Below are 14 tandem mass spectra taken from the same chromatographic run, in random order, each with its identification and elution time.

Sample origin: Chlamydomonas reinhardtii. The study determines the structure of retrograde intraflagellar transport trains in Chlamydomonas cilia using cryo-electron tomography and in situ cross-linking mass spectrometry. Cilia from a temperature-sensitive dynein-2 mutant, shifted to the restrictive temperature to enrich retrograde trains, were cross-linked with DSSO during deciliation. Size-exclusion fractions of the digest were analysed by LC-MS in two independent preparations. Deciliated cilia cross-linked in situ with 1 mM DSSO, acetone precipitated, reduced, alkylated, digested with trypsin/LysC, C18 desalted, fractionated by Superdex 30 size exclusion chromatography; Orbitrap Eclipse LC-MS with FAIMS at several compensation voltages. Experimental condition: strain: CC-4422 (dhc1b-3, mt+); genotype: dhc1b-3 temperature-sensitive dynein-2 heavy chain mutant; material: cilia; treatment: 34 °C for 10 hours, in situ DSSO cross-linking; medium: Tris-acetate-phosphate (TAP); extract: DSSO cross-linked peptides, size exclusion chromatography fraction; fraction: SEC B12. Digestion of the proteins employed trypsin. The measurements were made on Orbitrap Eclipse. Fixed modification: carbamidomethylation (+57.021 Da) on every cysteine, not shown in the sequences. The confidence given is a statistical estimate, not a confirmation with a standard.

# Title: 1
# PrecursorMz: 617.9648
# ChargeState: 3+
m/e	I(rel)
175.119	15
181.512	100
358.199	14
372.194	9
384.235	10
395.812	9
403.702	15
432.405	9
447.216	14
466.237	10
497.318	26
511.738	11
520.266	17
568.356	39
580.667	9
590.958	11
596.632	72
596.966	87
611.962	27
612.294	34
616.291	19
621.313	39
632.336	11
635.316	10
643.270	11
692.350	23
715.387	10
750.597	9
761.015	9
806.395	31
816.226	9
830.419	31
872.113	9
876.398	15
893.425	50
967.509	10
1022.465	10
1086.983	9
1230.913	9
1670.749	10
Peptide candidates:
1. GRGILAM[Oxidation]DESNATCGKR, probability 0.99
Explained peaks: y1+ 175.119 | b7++ 358.199 | b4+ 384.235 | y7++ 403.702 | y8++ 447.216 | b5+ 497.318 | y9++ 511.738 | y4+ 520.266 | b6+ 568.356 | parent-CH4SO+++ 596.632 | parent-CH4SO+++ M+1 596.966 | parent-H2O+++ 611.962 | parent-NH3+++ 612.294 | b12++ 616.291 | y5+ 621.313 | y6+ 692.350 | b7+ 715.387 | y7+ 806.395 | b8+ 830.419 | y8-NH3+ 876.398 | y8+ 893.425 | y9+ 1022.465
tR = 20.8 min

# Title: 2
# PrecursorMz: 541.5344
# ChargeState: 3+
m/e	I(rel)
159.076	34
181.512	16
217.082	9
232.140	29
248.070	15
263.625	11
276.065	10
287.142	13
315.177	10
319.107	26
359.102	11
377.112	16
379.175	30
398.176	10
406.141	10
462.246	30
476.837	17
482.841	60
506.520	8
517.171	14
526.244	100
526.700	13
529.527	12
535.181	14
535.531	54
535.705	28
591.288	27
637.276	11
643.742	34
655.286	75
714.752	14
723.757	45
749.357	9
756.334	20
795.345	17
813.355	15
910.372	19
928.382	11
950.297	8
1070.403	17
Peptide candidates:
1. SACSECDGTEFM[Oxidation]GR, probability 0.99
Explained peaks: b2+ 159.076 | int(SE) 217.082 | y2+ 232.140 | int(CS) 248.070 | y4++ 263.625 | int(CD) 276.065 | y3-CH4SO+ 315.177 | b3+ 319.107 | int(CSE-H2O) 359.102 | int(CSE) 377.112 | y3+ 379.175 | y7-H2O++ 398.176 | b4+ 406.141 | y4-CH4SO+ 462.246 | b5-H2O+ 517.171 | y4+ 526.244 | b5+ 535.181 | parent-H2O+++ 535.531 | y9-H2O++ 535.705 | y5-CH4SO+ 591.288 | y5-H2O+ 637.276 | y11-H2O++ 643.742 | y5+ 655.286 | y12-H2O++ 723.757 | y7-CH4SO+ 749.357 | y6+ 756.334 | y7-H2O+ 795.345 | y7+ 813.355 | y8-H2O+ 910.372 | y8+ 928.382 | b9-H2O+ 950.297 | y9-H2O+ 1070.403
tR = 28.1 min

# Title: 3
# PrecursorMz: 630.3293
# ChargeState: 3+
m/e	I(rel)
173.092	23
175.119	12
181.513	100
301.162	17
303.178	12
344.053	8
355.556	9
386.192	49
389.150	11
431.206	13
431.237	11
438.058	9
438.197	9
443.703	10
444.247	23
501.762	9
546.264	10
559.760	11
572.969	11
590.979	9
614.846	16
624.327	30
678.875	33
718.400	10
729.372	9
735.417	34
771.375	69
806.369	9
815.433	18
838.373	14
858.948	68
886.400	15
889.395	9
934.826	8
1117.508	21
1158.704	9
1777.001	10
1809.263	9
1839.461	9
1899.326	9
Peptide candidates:
1. TASCLQLLDCRPTVVR, probability 0.99
Explained peaks: b2+ 173.092 | y1+ 175.119 | int(LDC) 389.150 | y7++ 444.247 | y8++ 501.762 | y14+++ 572.969 | y10++ 614.846 | parent-H2O+++ 624.327 | y11++ 678.875 | y12++ 735.417 | y13++ 815.433 | y14++ 858.948
tR = 49.9 min

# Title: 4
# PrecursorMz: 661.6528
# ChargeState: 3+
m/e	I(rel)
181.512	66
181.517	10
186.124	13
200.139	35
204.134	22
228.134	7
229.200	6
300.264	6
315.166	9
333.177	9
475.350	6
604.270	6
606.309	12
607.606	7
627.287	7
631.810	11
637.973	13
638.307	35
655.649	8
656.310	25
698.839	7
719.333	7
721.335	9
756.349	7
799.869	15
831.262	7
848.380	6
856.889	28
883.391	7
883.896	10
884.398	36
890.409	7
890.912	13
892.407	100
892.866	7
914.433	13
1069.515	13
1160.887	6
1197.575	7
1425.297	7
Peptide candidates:
1. AKANSDAQQGKYDATTEGK, probability 0.99
Explained peaks: y2-H2O+ 186.124 | b2+ 200.139 | y2+ 204.134 | y3-H2O+ 315.166 | y3+ 333.177 | y6+ 606.309 | b12++ 631.810 | y18+++ 637.973 | parent-H2O+++ 655.649 | y13++ 698.839 | y7+ 721.335 | y14++ 756.349 | y15++ 799.869 | y16-NH3++ 848.380 | y16++ 856.889 | y17-NH3++ 883.896 | y8+ 884.398 | b17++ 890.409 | b17++ M+1 890.912 | y17++ 892.407 | b9+ 914.433 | y10+ 1069.515 | y11+ 1197.575
tR = 12.9 min

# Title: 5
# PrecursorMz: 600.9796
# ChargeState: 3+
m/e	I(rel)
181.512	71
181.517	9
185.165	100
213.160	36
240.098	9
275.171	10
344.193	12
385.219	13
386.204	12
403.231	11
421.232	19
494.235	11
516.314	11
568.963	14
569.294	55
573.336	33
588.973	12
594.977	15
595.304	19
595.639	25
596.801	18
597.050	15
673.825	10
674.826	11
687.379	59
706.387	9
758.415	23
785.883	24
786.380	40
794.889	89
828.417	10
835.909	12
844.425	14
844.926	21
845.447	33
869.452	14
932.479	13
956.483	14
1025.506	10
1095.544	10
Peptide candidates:
1. LVELHNYSSANGLQQK, probability 0.99
Explained peaks: a2+ 185.165 | b2+ 213.160 | y2+ 275.171 | y6++ 344.193 | y3-H2O+ 385.219 | y3-NH3+ 386.204 | y3+ 403.231 | int(ELHN) 494.235 | y4+ 516.314 | y5+ 573.336 | parent-H2O+++ 594.977 | parent-NH3+++ 595.304 | parent-NH3+++ M+1 595.639 | y12++ 673.825 | y6+ 687.379 | b6+ 706.387 | y7+ 758.415 | y14-H2O++ 785.883 | y14-NH3++ 786.380 | y14++ 794.889 | y8-NH3+ 828.417 | y15-NH3++ 835.909 | y15++ 844.425 | y15++ M+1 844.926 | y8+ 845.447 | b7+ 869.452 | y9+ 932.479 | b8+ 956.483 | b9-H2O+ 1025.506 | y10+ 1095.544
tR = 35.8 min

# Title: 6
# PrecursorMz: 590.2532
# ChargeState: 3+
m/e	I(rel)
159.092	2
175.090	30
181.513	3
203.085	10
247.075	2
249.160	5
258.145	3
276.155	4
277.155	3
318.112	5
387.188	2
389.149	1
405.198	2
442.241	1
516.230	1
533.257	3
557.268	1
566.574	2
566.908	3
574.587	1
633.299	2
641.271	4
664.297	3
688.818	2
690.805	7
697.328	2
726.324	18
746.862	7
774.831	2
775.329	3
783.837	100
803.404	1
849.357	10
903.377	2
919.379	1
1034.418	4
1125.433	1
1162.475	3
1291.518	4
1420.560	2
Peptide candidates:
1. AMDAVRDCWMQEEK, probability 0.99
Explained peaks: immonium W 159.092 | a2+ 175.090 | b2+ 203.085 | int(MD) 247.075 | y2-H2O+ 258.145 | y2+ 276.155 | b3+ 318.112 | y3-H2O+ 387.188 | b4+ 389.149 | y3+ 405.198 | int(DAVR) 442.241 | y4-NH3+ 516.230 | y4+ 533.257 | y13+++ 566.574 | y13+++ M+1 566.908 | y9++ 641.271 | y5+ 664.297 | y10++ 690.805 | y11++ 726.324 | y12-H2O++ 774.831 | y12-NH3++ 775.329 | y12++ 783.837 | y13++ 849.357 | b8+ 919.379 | y8+ 1125.433
tR = 42.4 min

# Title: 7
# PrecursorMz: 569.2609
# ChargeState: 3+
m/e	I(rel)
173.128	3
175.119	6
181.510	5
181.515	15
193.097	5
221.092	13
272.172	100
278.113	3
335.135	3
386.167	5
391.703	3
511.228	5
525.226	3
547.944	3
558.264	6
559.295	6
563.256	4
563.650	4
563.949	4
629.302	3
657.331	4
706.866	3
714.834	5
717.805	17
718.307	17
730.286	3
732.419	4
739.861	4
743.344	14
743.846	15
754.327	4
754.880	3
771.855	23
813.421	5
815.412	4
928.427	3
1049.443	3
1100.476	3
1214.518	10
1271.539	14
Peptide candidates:
1. YGGGGGGYSHGVVGNDPR, probability 0.99
Explained peaks: y1+ 175.119 | a2+ 193.097 | b2+ 221.092 | y2+ 272.172 | b3+ 278.113 | b4+ 335.135 | int(VGND) 386.167 | b12++ 525.226 | y5+ 558.264 | parent-H2O+++ 563.256 | y12++ 629.302 | y6+ 657.331 | y15++ 714.834 | b16++ 717.805 | b16++ M+1 718.307 | y16++ 743.344 | y16++ M+1 743.846 | y17++ 771.855 | y8+ 813.421 | b12+ 1049.443
tR = 25.6 min

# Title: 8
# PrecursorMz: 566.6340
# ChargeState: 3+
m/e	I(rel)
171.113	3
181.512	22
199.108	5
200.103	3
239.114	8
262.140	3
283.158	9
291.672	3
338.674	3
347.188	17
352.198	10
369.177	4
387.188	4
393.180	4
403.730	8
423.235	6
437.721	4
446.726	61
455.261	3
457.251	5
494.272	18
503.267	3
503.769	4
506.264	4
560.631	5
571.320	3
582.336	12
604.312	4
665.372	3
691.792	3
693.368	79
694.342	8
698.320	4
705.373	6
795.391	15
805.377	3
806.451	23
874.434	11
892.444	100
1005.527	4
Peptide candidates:
1. THIAAAQLPTSTIMDK, probability 0.99
Explained peaks: int(PT-CO) 171.113 | int(PT) 199.108 | int(AQ) 200.103 | b2+ 239.114 | y2+ 262.140 | b6++ 283.158 | b7-NH3++ 338.674 | b7++ 347.188 | b3+ 352.198 | int(PTST) 387.188 | y3+ 393.180 | b8++ 403.730 | b4+ 423.235 | y8-H2O++ 437.721 | y8++ 446.726 | b5+ 494.272 | y9++ 503.267 | y9++ M+1 503.769 | y4+ 506.264 | parent-H2O+++ 560.631 | a7+ 665.372 | b7+ 693.368 | y6+ 694.342 | y7+ 795.391 | b8+ 806.451 | y8-H2O+ 874.434 | y8+ 892.444 | y9+ 1005.527
tR = 44.2 min

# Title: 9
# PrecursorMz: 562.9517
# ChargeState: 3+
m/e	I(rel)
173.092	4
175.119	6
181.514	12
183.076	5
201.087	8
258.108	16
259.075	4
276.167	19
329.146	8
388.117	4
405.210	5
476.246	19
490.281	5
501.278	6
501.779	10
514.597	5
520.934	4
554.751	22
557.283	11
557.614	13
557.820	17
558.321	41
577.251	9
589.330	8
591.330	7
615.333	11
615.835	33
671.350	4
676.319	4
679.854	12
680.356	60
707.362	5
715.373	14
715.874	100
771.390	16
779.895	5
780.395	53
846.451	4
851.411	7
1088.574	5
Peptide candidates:
1. GAEAEDLRQQLAETR, probability 0.99
Explained peaks: y1+ 175.119 | b3+ 258.108 | y2+ 276.167 | b4+ 329.146 | y3+ 405.210 | y4+ 476.246 | y8++ 501.278 | y9++ 557.820 | y5+ 589.330 | y10++ 615.333 | y11++ 679.854 | y12++ 715.373 | y13++ 779.895
tR = 38.5 min

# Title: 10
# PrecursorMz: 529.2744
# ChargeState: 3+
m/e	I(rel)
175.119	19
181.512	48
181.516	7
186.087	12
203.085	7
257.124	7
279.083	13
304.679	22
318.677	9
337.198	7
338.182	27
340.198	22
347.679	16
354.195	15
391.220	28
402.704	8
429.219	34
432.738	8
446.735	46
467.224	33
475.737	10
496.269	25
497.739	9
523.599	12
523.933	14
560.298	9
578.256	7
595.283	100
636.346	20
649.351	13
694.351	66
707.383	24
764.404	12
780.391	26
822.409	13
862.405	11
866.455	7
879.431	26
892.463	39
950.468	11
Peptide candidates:
1. KHADALAGQVQEYR, probability 0.99
Explained peaks: y1+ 175.119 | int(GQ) 186.087 | int(AGQ) 257.124 | b6++ 318.677 | b3+ 337.198 | y2+ 338.182 | y5++ 347.679 | b7++ 354.195 | y6-H2O++ 402.704 | b9++ 446.735 | y3+ 467.224 | y8++ 475.737 | b10++ 496.269 | parent-NH3+++ 523.599 | parent-NH3+++ M+1 523.933 | b11++ 560.298 | y4-NH3+ 578.256 | y4+ 595.283 | b6+ 636.346 | y5+ 694.351 | b7+ 707.383 | b8+ 764.404 | y6+ 822.409 | y7-NH3+ 862.405 | y7+ 879.431 | b9+ 892.463 | y8+ 950.468
tR = 24.9 min

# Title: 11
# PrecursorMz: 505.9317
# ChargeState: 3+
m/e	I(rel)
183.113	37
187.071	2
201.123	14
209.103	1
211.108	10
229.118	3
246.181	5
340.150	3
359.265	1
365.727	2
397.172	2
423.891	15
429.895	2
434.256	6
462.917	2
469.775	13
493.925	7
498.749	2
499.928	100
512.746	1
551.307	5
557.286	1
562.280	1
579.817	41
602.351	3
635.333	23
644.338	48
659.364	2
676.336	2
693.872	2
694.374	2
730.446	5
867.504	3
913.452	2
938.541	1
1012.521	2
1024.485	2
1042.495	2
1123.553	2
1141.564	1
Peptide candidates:
1. EVEGYAHKNEIVK, probability 0.99
Explained peaks: int(EG) 187.071 | a2+ 201.123 | int(AH) 209.103 | b2-H2O+ 211.108 | b2+ 229.118 | y2+ 246.181 | b3-H2O+ 340.150 | y3+ 359.265 | y6++ 365.727 | b4-H2O+ 397.172 | y11+++ 429.895 | y7++ 434.256 | y12+++ 462.917 | y8++ 469.775 | parent-H2O+++ 499.928 | y9++ 551.307 | y10++ 579.817 | y5+ 602.351 | y11-H2O++ 635.333 | y11++ 644.338 | b12-H2O++ 676.336 | y12++ 693.872 | y12++ M+1 694.374 | y6+ 730.446 | y7+ 867.504 | y8+ 938.541
tR = 20.7 min

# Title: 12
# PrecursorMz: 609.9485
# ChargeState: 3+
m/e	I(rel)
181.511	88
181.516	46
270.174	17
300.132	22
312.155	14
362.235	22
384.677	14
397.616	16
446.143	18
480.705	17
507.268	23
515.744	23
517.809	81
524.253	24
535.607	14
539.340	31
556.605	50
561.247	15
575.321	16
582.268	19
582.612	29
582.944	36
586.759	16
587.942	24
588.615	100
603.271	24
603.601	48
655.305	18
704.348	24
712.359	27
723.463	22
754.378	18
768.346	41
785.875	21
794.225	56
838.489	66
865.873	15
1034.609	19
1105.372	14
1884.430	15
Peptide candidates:
1. CPM[Oxidation]CNDPVDLAHVRK, probability 0.99
Explained peaks: y4++ 270.174 | int(DPV) 312.155 | y6++ 362.235 | y9++ 517.809 | y13+++ 524.253 | y4+ 539.340 | y14+++ 556.605 | y10++ 575.321 | parent-CH4SO+++ 588.615 | y12++ 712.359 | y6+ 723.463 | y13++ 785.875 | b6+ 794.225 | y7+ 838.489 | y9+ 1034.609 | b9+ 1105.372
tR = 30.0 min

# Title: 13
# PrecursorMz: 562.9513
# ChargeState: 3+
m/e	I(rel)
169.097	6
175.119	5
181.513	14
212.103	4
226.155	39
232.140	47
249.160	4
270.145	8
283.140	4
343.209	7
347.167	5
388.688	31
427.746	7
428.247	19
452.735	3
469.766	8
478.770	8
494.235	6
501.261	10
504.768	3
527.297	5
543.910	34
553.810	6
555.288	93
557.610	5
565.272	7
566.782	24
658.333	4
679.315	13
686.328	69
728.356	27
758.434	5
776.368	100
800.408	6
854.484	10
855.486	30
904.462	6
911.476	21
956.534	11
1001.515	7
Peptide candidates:
1. RSVPDMPKPNAFDGR, probability 0.99
Explained peaks: y1+ 175.119 | int(PN) 212.103 | int(PK) 226.155 | y2+ 232.140 | y5++ 283.140 | b3+ 343.209 | y3+ 347.167 | y7++ 388.688 | y8++ 452.735 | y4+ 494.235 | y9++ 501.261 | b9++ 504.768 | a5+ 527.297 | b5+ 555.288 | y5+ 565.272 | y10++ 566.782 | a6+ 658.333 | y6+ 679.315 | b6+ 686.328 | b13++ 728.356 | y7+ 776.368 | y8+ 904.462 | b8+ 911.476 | y9+ 1001.515
tR = 34.6 min

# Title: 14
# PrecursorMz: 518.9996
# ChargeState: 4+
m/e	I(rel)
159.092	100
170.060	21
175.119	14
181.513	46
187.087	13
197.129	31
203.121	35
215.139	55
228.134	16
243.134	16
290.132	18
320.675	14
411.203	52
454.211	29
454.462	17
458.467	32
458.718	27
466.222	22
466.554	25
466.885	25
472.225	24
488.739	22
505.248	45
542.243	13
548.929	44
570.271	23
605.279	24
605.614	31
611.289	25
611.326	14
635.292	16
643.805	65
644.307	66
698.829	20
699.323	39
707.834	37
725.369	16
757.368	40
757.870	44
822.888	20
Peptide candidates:
1. ELWMVQFYNHNGEHLR, probability 0.99
Explained peaks: immonium W 159.092 | y1+ 175.119 | a2+ 215.139 | int(VQ) 228.134 | b2+ 243.134 | b3-H2O+ 411.203 | y14++++ 458.467 | y14++++ M+1 458.718 | y11+++ 472.225 | y8++ 488.739 | y12+++ 505.248 | b4-H2O+ 542.243 | y13+++ 548.929 | y9++ 570.271 | y5+ 611.326 | y10-NH3++ 635.292 | y10++ 643.805 | y10++ M+1 644.307 | y11-H2O++ 698.829 | y11-NH3++ 699.323 | y11++ 707.834 | y6+ 725.369 | y12++ 757.368 | y12++ M+1 757.870 | y13++ 822.888
tR = 55.4 min